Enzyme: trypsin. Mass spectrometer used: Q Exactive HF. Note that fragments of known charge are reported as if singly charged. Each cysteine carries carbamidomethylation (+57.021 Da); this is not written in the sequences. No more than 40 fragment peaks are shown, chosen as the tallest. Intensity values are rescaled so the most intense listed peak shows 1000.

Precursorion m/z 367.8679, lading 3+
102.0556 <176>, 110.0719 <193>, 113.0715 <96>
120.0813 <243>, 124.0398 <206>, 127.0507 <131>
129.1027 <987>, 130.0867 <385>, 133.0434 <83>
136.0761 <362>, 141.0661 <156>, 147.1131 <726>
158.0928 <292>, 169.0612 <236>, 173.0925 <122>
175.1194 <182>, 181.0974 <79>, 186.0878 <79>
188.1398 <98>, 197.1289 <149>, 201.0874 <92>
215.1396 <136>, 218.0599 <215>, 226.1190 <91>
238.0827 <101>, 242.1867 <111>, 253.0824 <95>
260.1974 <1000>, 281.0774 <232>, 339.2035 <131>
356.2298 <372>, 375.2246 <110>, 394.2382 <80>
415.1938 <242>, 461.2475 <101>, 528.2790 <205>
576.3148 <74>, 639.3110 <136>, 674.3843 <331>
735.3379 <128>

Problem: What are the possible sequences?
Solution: NAEIGNKDIK
Estimated confidence: 0.99

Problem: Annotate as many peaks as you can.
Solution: immonium E = 102.0556 | y(1)-H2O+ = 129.1027 | y(1)-NH3+ = 130.0867 | y(1)+ = 147.1131 | a(2)+ = 158.0928 | b(2)-NH3+ = 169.0612 | b(2)+ = 186.0878 | y(2)-H2O+ = 242.1867 | y(2)+ = 260.1974 | y(3)+ = 375.2246 | y(7)++ = 394.2382 | int. GNKD = 415.1938 | y(6)+ = 674.3843

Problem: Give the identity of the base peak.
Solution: The peak at m/z 260.1974 belongs to y(2)+, i.e. the last 2 residues (IK), charge 1+.

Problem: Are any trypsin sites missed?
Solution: Missed cleavage count: 1; located after K7.

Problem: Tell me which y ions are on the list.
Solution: y1, y2, y3, y6 and y7.